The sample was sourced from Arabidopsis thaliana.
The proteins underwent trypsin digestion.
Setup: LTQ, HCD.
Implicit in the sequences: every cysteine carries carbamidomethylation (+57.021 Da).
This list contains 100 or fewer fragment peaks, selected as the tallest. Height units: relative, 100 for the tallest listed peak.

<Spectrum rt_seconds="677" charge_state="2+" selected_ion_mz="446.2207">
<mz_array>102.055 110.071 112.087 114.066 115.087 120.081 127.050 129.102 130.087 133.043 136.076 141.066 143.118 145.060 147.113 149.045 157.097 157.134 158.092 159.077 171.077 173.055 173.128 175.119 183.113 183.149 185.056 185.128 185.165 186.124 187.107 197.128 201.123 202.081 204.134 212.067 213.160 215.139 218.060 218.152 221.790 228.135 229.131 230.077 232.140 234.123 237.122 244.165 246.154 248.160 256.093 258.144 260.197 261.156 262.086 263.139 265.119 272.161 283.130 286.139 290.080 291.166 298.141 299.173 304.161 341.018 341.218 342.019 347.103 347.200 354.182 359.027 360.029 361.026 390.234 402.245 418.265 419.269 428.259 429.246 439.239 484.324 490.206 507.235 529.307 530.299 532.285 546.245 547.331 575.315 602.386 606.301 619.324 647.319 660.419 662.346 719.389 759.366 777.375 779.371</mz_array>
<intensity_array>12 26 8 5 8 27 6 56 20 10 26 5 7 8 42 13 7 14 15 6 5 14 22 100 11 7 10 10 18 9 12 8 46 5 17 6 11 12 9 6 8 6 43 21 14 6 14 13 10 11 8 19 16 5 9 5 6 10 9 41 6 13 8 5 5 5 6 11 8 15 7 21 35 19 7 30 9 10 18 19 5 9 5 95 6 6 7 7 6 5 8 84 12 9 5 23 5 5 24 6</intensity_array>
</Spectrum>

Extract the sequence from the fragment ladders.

The neutral mass of the precursor (m/z 446.2207, 2+) is 890.427 Da.

Reading the y ions from the C-terminus, with water plus a proton (19.018) as the start:
y1 175.119: +156.101 = R
y2 246.154: +71.035 = A
y3 347.200: +101.046 = T
y4 507.235: +160.035 = C(+57.02)
y5 606.301: +99.066 = V
y6 719.389: +113.088 = L/I
MH+ - last y ion: 172.05 = a gap, perhaps D + G

b ions, from the N-terminus, starting at a proton (1.007):
b2 173.055: +172.048 = a gap, perhaps D + G
b3 286.139: +113.084 = L/I

Together the steps give <gap 172.048>LVCTAR, with each open stretch written as its mass. Mass does not tell L from I, so L stands for either.

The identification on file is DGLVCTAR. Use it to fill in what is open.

172.048 Da is DG, whose residues add up to 172.048.
Peptide mass: 890.428 Da (calculated).

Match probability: 99%
Assigned peaks:
112.087	imm(R-17)
133.043	imm(C(cam))
145.060	a2
158.092	y1-17
173.055	b2
175.119	y1
229.131	y2-17
246.154	y2
258.144	a3
286.139	b3
347.200	y3
490.206	y4-17
507.235	y4
606.301	y5
719.389	y6